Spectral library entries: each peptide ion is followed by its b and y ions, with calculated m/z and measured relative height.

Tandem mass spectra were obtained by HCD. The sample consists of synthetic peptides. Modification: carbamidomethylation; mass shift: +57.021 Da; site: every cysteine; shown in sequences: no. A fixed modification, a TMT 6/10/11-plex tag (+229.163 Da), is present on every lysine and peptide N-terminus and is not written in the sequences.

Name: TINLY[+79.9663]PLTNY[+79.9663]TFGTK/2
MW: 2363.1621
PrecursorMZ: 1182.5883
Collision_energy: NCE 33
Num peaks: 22
331.218 55 b1
376.276 52 y1
444.302 67 b2
477.323 20 y2
534.345 49 y3
558.345 69 b3
671.429 69 b4
681.413 26 y4
725.863 6 y10^2
782.461 19 y5
847.378 3 y11^2
914.459 100 b5
1025.491 11 y6
1124.595 45 b7
1139.534 17 y7
1240.581 16 y8
1339.686 4 b9
1450.718 66 y10
1582.716 3 b10
1693.748 6 y11
1806.832 4 y12
1920.875 5 y13

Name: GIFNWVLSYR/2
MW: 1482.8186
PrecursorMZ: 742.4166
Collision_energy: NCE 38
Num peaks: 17
175.119 91 y1
287.192 46 b1
338.182 15 y2
400.276 49 b2
425.214 15 y3
538.298 16 y4
547.344 17 b3
637.367 20 y5
661.387 100 b4
823.446 20 y6
847.466 79 b5
937.489 20 y7
946.535 50 b6
1059.619 23 b7
1084.557 39 y8
1146.651 13 b8
1197.641 9 y9

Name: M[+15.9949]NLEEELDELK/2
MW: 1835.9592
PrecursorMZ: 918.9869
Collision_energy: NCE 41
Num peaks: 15
376.276 100 y1
377.206 12 b1
489.360 57 y2
491.249 9 b2
604.333 4 b3
618.402 73 y3
733.429 28 y4
846.513 20 y5
862.418 2 b5
975.556 14 y6
991.460 3 b6
1104.599 11 y7
1233.641 8 y8
1346.725 4 y9
1460.768 5 y10

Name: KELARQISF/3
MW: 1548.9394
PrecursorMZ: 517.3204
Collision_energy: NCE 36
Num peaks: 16
166.086 70 y1
253.118 56 y2
294.218 20 b1^2
358.739 65 b2^2
415.281 56 b3^2
450.800 69 b4^2
528.850 100 b5^2
592.879 17 b6^2
649.421 7 b7^2
650.362 6 y5
692.937 4 b8^2
716.471 4 b2
721.399 15 y6
834.483 22 y7
900.592 4 b4
963.526 20 y8

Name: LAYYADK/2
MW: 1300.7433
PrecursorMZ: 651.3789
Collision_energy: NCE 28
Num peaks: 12
343.254 52 b1
376.276 100 y1
414.291 48 b2
491.303 18 y2
562.340 22 y3
577.355 37 b3
725.403 29 y4
740.418 16 b4
811.455 10 b5
888.466 33 y5
926.482 56 b6
959.504 41 y6

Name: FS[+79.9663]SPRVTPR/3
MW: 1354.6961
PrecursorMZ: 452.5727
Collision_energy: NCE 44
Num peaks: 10
136.589 3 y2^2
175.119 100 y1
187.113 1 y3^2
272.172 72 y2
314.698 2 y5^2
363.224 28 y6^2
373.219 48 y3
377.239 40 b1
406.741 7 y7^2
472.288 92 y4

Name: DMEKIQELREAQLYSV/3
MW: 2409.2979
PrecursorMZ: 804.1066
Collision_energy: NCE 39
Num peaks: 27
118.086 24 y1
205.118 55 y2
345.197 100 b1
368.182 4 y3
476.238 13 b2
481.266 3 y4
481.773 27 b4^2
538.315 23 b5^2
602.344 28 b6^2
605.280 18 b3
666.865 39 b7^2
723.407 20 b8^2
801.458 4 b9^2
865.979 5 b10^2
901.498 12 b11^2
903.520 2 y13^2
962.538 4 b4
965.527 26 b12^2
1022.069 6 b13^2
1033.561 2 y15^2
1075.622 3 b5
1078.589 10 y9
1103.601 4 b14^2
1207.632 3 y10
1332.723 4 b7
1335.690 5 y11
1448.774 5 y12

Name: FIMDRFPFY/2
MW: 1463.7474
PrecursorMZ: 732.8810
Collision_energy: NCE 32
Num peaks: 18
182.081 6 y1
329.150 13 y2
377.239 54 b1
426.202 46 y3
446.749 85 b5^2
490.323 34 b2
520.283 33 b6^2
568.810 18 b7^2
573.271 18 y4
621.363 25 b3
642.344 40 b8^2
729.372 96 y5
736.390 100 b4
844.399 16 y6
892.491 13 b5
975.439 44 y7
1039.560 6 b6
1088.523 67 y8

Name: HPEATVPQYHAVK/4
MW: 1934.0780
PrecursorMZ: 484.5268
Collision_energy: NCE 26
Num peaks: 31
184.118 2 b1^2
297.166 28 b3^2
332.684 14 b4^2
342.224 10 y4^2
357.876 7 y7^3
367.229 62 b1
376.276 12 y1
383.208 22 b5^2
432.742 7 b6^2
463.909 9 b10^3
475.344 16 y2
481.269 2 b7^2
487.588 7 b11^3
487.785 2 y6^2
523.626 64 y12^3
536.311 100 y7^2
545.298 5 b8^2
546.381 22 y3
585.845 12 y8^2
593.324 5 b3
626.830 3 b9^2
636.369 15 y9^2
664.362 3 b4
671.888 36 y10^2
683.440 9 y4
736.409 8 y11^2
765.409 8 b5
784.935 2 y12^2
846.503 3 y5
864.478 8 b6
1071.615 3 y7

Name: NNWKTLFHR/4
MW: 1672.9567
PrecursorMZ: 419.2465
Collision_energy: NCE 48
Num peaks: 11
156.593 4 y2^2
175.119 94 y1
312.178 29 y2
344.213 100 b1
458.256 69 b2
459.246 50 y3
501.300 8 b4^2
515.822 4 y6^2
572.330 11 y4
644.335 6 b3
673.378 12 y5

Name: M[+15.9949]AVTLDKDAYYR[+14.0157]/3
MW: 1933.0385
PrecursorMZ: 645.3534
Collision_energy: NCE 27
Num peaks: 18
189.135 28 y1
377.206 8 b1
448.243 4 b2
529.795 100 y6^2
547.311 4 b3
586.298 45 y4
587.309 20 y7^2
617.367 5 b7^2
648.359 2 b4
674.881 65 b8^2
694.375 6 y9^2
701.325 3 y5
710.400 8 b9^2
743.909 5 y10^2
779.427 18 y11^2
791.931 11 b10^2
873.463 16 b11^2
876.470 15 b6

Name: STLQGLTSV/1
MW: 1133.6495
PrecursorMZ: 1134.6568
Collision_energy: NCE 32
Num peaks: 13
205.118 3 y2
306.166 2 y3
317.202 30 b1
418.250 62 b2
419.250 27 y4
531.334 67 b3
604.330 2 y6
659.393 75 b4
716.414 63 b5
717.414 100 y7
829.498 38 b6
930.546 17 b7
1017.578 5 b8

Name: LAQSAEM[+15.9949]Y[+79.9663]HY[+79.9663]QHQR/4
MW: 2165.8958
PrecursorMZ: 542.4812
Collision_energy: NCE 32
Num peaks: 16
175.119 30 y1
303.178 15 y2
343.254 40 b1
414.291 100 b2
440.236 13 y3
474.695 19 y6^2
513.514 11 y10^3
542.350 14 b3
568.295 6 y4
596.210 26 y7^2
629.382 36 b4
669.728 27 y8^2
700.419 12 b5
734.249 25 y9^2
769.768 36 y10^2
813.284 41 y11^2